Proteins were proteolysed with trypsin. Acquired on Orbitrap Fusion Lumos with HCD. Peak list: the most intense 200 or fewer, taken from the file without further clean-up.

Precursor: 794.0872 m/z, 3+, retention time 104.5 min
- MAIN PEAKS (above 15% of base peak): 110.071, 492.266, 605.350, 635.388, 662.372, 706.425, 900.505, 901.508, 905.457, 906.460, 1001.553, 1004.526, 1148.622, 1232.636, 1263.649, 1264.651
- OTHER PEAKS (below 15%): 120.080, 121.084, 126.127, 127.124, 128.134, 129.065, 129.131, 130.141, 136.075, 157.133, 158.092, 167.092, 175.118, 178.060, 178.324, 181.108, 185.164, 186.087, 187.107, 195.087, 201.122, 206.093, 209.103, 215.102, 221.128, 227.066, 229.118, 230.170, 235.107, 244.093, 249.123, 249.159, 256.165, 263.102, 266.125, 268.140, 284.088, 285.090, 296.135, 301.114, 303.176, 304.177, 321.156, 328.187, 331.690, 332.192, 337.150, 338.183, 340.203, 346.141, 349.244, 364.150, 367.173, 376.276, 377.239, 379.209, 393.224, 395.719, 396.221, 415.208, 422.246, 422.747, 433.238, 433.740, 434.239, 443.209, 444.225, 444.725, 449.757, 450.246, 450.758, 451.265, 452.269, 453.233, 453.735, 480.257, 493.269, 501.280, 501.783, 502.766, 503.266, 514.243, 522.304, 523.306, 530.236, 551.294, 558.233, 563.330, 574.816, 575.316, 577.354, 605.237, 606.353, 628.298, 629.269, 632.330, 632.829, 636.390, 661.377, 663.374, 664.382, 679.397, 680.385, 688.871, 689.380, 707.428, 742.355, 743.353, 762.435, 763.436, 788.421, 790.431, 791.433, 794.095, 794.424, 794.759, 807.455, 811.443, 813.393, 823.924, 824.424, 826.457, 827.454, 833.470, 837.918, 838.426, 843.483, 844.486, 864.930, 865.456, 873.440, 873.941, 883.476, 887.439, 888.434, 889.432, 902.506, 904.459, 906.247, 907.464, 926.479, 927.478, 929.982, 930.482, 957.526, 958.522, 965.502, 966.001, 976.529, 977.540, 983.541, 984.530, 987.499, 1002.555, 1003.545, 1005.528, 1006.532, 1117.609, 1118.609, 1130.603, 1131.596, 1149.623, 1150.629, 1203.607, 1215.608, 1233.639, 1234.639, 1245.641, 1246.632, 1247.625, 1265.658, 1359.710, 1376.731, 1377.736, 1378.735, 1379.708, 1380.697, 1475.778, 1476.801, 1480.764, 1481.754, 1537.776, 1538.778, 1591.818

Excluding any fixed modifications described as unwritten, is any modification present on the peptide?
Yes. Present: a TMT 6/10/11-plex tag on the N-terminus.

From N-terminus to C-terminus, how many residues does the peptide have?
The peptide has 19 residues.

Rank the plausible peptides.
{"(tmt)-FDLGQDVIDFTGHALALYR": "confident"}

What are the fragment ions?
[(110.071, "Imm-H"), (120.080, "Imm-F"), (121.084, "Imm-F 13C"), (126.127, "reporter"), (127.124, "reporter"), (128.134, "reporter"), (129.131, "reporter"), (130.141, "reporter"), (136.075, "Imm-Y"), (158.092, "y1-NH3"), (167.092, "int GH-CO"), (175.118, "y1"), (181.108, "int HA-CO"), (186.087, "int GQ"), (187.107, "int DV-CO"), (195.087, "int GH"), (201.122, "int DL-CO"), (209.103, "int HA"), (215.102, "int DV"), (221.128, "int FT-CO"), (229.118, "int DL"), (230.170, "cleaved tag"), (235.107, "int DF-CO"), (244.093, "int QD"), (249.123, "int FT"), (256.165, "int ALA"), (263.102, "int DF"), (266.125, "int GHA"), (296.135, "int TGH"), (301.114, "int GQD"), (321.156, "y2-NH3"), (328.187, "int DVI"), (338.183, "y2"), (346.141, "int DFT-H2O"), (349.244, "a1"), (364.150, "int DFT"), (367.173, "int TGHA"), (377.239, "b1"), (379.209, "int GHAL"), (393.224, "int HALA"), (422.246, "y7(2+)"), (422.747, "y7(2+) 13C"), (450.758, "y8(2+)"), (451.265, "y3"), (452.269, "y3 13C"), (492.266, "b2"), (493.269, "b2 13C"), (501.280, "y9(2+)"), (501.783, "y9(2+) 13C"), (522.304, "y4"), (523.306, "y4 13C"), (574.816, "y10(2+)"), (575.316, "y10(2+) 13C"), (577.354, "a3"), (605.350, "b3"), (606.353, "b3 13C"), (632.330, "y11(2+)"), (632.829, "y11(2+) 13C"), (635.388, "y5"), (636.390, "y5 13C"), (662.372, "b4"), (663.374, "b4 13C"), (664.382, "b4 13C2"), (688.871, "y12(2+)"), (706.425, "y6"), (707.428, "y6 13C"), (762.435, "a5"), (763.436, "a5 13C"), (788.421, "precursor-NH3(3+)"), (790.431, "b5"), (791.433, "b5 13C"), (826.457, "y7-NH3"), (827.454, "y7-NH3 13C"), (837.918, "b13(2+)"), (838.426, "b13(2+) 13C"), (843.483, "y7"), (844.486, "y7 13C"), (864.930, "b14-NH3(2+)"), (873.440, "b14(2+)"), (873.941, "b14(2+) 13C"), (883.476, "y8-NH3"), (887.439, "b6-H2O"), (888.434, "b6-NH3"), (889.432, "b6-NH3 13C"), (900.505, "y8"), (901.508, "y8 13C"), (902.506, "y8 13C2"), (905.457, "b6"), (906.460, "b6 13C"), (907.464, "b6 13C2"), (929.982, "b15(2+)"), (930.482, "b15(2+) 13C"), (965.502, "b16(2+)"), (966.001, "b16(2+) 13C"), (976.529, "a7"), (977.540, "a7 13C"), (983.541, "y9-H2O"), (984.530, "y9-NH3"), (987.499, "b7-NH3"), (1001.553, "y9"), (1002.555, "y9 13C"), (1004.526, "b7"), (1005.528, "b7 13C"), (1006.532, "b7 13C2"), (1117.609, "b8"), (1118.609, "b8 13C"), (1130.603, "y10-H2O"), (1148.622, "y10"), (1149.623, "y10 13C"), (1150.629, "y10 13C2"), (1215.608, "b9-NH3"), (1232.636, "b9"), (1233.639, "b9 13C"), (1234.639, "b9 13C2"), (1245.641, "y11-H2O"), (1246.632, "y11-NH3"), (1247.625, "y11-NH3 13C"), (1263.649, "y11"), (1264.651, "y11 13C"), (1265.658, "y11 13C2"), (1359.710, "y12-NH3"), (1376.731, "y12"), (1377.736, "y12 13C"), (1378.735, "y12 13C2"), (1379.708, "b10"), (1480.764, "b11"), (1537.776, "b12"), (1538.778, "b12 13C")]

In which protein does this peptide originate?
Rab GDP dissociation inhibitor alpha (GDI1, P31150), residues 175 to 193; it is shared, with other genes numbering 1.

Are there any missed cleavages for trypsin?
No, none.

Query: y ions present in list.
y1, y2, y3, y4, y5, y6, y7, y8, y9, y10, y11 and y12.

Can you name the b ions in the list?
b1, b2, b3, b4, b5, b6, b7, b8, b9, b10, b11, b12, b13, b14, b15 and b16.